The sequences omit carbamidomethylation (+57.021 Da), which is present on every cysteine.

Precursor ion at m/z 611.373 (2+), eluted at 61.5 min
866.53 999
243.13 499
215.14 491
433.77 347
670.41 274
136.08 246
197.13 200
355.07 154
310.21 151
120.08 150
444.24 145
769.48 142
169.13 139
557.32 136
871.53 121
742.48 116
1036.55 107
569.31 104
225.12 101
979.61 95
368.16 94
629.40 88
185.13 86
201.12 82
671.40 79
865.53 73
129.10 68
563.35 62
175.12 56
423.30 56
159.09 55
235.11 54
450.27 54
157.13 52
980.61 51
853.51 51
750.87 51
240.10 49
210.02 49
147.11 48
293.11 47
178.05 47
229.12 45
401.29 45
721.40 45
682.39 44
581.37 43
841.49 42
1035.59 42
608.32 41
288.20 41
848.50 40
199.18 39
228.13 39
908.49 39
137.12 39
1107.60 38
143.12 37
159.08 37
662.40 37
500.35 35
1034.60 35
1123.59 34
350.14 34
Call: ELLPVLISAMK[+8.0142] [99%]
Formula: C50[13C]6H100N10[15N]2O15S | Share of listed intensity explained: 57% | Backbone bonds with an ion: 6 of 10 | Protein's organism: Homo sapiens | Order not shown by the fragments: E1-L2, S8-K11
Marked peaks: y4 444.24, y5 557.32, y6 670.41, y7 769.48, y8 866.53, y8 2+ 433.77, y9 979.61, b2 243.13, y1-H2O 137.12, b2-H2O 225.12, a2 215.14, internal-SA 159.08, internal-PV-CO 169.13, internal-PV 197.13, internal-IS 201.12, internal-LPV 310.21, internal-LLPV 423.30, internal-PVLISA 581.37

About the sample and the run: The biological source of the sample is Homo sapiens. Sample conditions: strain: PC-3; material: cells; extract: streptavidin pull-down of APEX-biotinylated proteins; silac mix: light empty-vector APEX control and heavy APEX-G3BP1. Proteins were cut into peptides with trypsin. Instrument: Orbitrap Fusion Lumos; fragmentation: HCD.